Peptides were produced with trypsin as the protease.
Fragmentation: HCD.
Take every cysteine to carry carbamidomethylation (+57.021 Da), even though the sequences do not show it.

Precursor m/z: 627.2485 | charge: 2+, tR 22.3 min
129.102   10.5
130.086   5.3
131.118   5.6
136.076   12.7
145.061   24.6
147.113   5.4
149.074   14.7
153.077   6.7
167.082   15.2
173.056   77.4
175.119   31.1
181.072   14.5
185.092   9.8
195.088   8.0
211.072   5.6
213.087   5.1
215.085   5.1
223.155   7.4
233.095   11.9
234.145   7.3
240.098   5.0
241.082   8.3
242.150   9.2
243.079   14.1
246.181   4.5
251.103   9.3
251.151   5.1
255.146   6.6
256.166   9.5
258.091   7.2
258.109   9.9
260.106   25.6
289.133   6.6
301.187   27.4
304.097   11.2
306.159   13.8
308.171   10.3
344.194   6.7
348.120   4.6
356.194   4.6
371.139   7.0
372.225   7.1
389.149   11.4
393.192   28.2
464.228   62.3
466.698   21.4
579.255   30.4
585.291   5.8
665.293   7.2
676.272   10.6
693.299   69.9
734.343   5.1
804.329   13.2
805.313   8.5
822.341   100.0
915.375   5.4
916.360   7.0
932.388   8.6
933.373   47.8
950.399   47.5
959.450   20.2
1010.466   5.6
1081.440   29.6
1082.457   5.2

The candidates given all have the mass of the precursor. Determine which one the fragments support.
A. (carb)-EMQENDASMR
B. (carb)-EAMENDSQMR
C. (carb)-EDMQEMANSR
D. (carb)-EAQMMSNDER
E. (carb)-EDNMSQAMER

Result: A, (carb)-EMQENDASMR. Ion matches (b and y): 11 for A, 4 for B, 3 for C, 3 for D and 3 for E.

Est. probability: 99%
Identified fragments:
145.06: a1
173.06: b1
175.12: y1
240.10: QE-H2O internal
258.11: QE internal
260.11: MQ internal
289.13: y2-NH3
304.10: b2
306.16: y2
371.14: MQE-H2O internal
389.15: MQE internal
393.19: y3
464.23: y4
466.70: y8-H2O 2+
579.26: y5
676.27: y6-NH3
693.30: y6
804.33: y7-H2O
805.31: y7-NH3
822.34: y7
932.39: y8-H2O
933.37: y8-NH3
950.40: y8
1081.44: y9